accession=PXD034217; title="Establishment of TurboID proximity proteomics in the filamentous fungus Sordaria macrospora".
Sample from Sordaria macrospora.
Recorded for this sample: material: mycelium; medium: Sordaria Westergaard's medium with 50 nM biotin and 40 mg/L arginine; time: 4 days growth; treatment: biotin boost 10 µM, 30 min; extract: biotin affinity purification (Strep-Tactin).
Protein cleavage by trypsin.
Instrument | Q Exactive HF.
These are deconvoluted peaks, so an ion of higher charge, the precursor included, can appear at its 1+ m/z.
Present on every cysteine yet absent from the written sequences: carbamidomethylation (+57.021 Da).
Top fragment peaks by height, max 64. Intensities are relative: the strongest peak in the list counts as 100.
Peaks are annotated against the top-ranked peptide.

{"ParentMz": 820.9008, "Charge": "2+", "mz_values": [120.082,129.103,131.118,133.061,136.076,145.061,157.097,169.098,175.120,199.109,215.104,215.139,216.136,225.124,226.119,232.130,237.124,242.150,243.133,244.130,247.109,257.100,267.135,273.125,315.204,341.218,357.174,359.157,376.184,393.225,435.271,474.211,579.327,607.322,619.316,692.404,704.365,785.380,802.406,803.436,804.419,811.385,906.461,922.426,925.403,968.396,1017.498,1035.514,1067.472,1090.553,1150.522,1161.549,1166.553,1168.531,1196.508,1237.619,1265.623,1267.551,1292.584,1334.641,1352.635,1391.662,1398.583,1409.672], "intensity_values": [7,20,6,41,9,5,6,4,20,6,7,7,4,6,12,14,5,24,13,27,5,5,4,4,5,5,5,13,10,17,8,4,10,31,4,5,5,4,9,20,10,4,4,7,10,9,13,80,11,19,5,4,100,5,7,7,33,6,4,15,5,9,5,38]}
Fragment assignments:
133.061 → y1
232.130 → y2
376.184 → y4
242.150 → b2
341.218 → b3
607.322 → b5
704.365 → b6
906.461 → b8
1035.514 → b9
1166.553 → b10
1265.623 → b11
1409.672 → b13
215.104 → y2-NH3
359.157 → y4-NH3
225.124 → b2-NH3
1017.498 → b9-H2O
1334.641 → b12-H2O
1391.662 → b13-H2O
579.327 → a5
1237.619 → a11
129.103 → int. GV-CO
145.061 → int. SG
157.097 → int. GV
199.109 → int. PT
226.119 → int. VSG-H2O
244.130 → int. VSG
Putative peptide: LQVEHPTTEMVSGVN (0.99)
Mods: none; Formula: C69H113N19O25S; Theoretical neutral mass: 1639.7876 Da; Bond coverage: 10 of 14; Protein match: Biotin carboxylase (SMACR_09567, A0A8S8ZG96); Peptide ends: one end was not made by the enzyme; Order taken from the database: L1-Q2, E4-H5, S12-G13